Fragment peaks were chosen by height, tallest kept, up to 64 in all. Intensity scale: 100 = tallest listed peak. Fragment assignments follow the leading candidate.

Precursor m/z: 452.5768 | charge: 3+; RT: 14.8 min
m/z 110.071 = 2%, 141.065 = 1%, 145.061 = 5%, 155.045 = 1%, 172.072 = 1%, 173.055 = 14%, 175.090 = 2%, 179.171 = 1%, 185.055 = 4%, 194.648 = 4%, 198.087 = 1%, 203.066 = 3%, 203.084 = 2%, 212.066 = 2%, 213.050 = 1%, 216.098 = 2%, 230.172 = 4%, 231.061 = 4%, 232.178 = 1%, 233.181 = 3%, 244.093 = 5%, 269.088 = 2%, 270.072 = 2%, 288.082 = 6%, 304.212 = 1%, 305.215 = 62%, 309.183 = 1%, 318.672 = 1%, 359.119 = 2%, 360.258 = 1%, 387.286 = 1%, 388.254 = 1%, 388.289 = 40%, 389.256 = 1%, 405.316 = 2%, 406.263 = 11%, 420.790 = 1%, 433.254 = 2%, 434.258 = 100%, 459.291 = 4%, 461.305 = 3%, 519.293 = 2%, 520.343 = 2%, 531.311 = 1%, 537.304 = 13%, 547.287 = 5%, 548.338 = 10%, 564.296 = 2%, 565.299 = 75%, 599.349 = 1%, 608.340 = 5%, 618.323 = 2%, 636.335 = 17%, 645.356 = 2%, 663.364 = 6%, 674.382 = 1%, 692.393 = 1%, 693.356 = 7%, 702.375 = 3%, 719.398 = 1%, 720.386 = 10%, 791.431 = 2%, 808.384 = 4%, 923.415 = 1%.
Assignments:
- y2, 548.338
- y3, 663.364
- y4, 720.386
- y5, 791.431
- b1, 434.258
- b2, 565.299
- b3, 636.335
- b4, 693.356
- b5, 808.384
- y2-NH3, 531.311
- y3-H2O, 645.356
- y4-H2O, 702.375
- b2-H2O, 547.287
- b3-H2O, 618.323
- a1, 406.263
- a2, 537.304
- a3, 608.340
- int. GD-CO, 145.061
- int. GD, 173.055
- int. MA-CO, 175.090
- int. DN[-17.0265]-CO, 185.055
- int. MA, 203.084
- int. DN[-17.0265], 213.050
- int. AGD, 244.093
- int. GDN[-17.0265], 270.072
- cleaved tag, 305.215
First choice: [+304.2071]-EMAGDN[-17.0265]K[+304.2071]
How sure: good, 90%
Other contenders: none
Modifications: a TMTpro tag on the N-terminus, ammonia loss on N6 and a TMTpro tag on K7
Formula: C45[13C]14H96N10[15N]4O19S
Error: +2.8 ppm
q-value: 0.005
Source protein: Stress-70 protein, mitochondrial (HSPA9, P38646)
Organism: Homo sapiens
Measured neutral mass: 1354.709 Da

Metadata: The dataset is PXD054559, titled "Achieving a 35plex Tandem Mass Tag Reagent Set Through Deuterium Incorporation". The specimen is from Homo sapiens. Sample conditions: material: cells. For digestion, trypsin was used. Ions fragmented via HCD.